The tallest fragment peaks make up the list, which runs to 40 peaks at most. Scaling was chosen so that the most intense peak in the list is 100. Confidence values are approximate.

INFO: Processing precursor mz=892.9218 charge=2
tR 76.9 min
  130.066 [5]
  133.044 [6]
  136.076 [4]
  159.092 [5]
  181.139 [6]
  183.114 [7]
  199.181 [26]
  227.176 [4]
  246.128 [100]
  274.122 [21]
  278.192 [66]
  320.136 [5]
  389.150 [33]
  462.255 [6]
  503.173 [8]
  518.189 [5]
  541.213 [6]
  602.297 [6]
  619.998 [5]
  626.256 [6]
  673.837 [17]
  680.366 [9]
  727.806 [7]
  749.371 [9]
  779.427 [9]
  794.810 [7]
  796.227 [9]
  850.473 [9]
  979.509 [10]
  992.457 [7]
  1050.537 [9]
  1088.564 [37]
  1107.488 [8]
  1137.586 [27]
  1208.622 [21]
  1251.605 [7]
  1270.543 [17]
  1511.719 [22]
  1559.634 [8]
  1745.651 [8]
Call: C[Carbamidomethyl]IDSTASAEAVFASEVK
Conf.: confident, 99%
Modified residues: carbamidomethylation on C1
Elemental formula: C75H121N19O29S
Theoretical neutral mass: 1783.8298 Da
Precursor mass error: -0.4 ppm
Matched intensity: 48%
Source protein: rRNA 2'-O-methyltransferase fibrillarin (FBL, P22087)
Position in protein: 268-284
Organism: Homo sapiens
Residues whose order the peaks leave open: C1-I2, S4-T5, F12-A13, S14-K17
Ion assignments:
  130.066 [5] [n/a]
  133.044 [6] [a1+]
  136.076 [4] [n/a]
  159.092 [5] [n/a]
  181.139 [6] [n/a]
  183.114 [7] [n/a]
  199.181 [26] [n/a]
  227.176 [4] [n/a]
  246.128 [100] [a2+]
  274.122 [21] [b2+]
  278.192 [66] [n/a]
  320.136 [5] [n/a]
  389.150 [33] [b3+]
  462.255 [6] [y4+]
  503.173 [8] [n/a]
  518.189 [5] [n/a]
  541.213 [6] [n/a]
  602.297 [6] [n/a]
  619.998 [5] [n/a]
  626.256 [6] [n/a]
  673.837 [17] [n/a]
  680.366 [9] [y6+]
  727.806 [7] [n/a]
  749.371 [9] [n/a]
  779.427 [9] [y7+]
  794.810 [7] [n/a]
  796.227 [9] [n/a]
  850.473 [9] [y8+]
  979.509 [10] [y9+]
  992.457 [7] [n/a]
  1050.537 [9] [y10+]
  1088.564 [37] [n/a]
  1107.488 [8] [n/a]
  1137.586 [27] [y11+]
  1208.622 [21] [y12+]
  1251.605 [7] [n/a]
  1270.543 [17] [n/a]
  1511.719 [22] [y15+]
  1559.634 [8] [n/a]
  1745.651 [8] [n/a]

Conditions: This sample is of Homo sapiens origin. MS/MS fragmentation: HCD.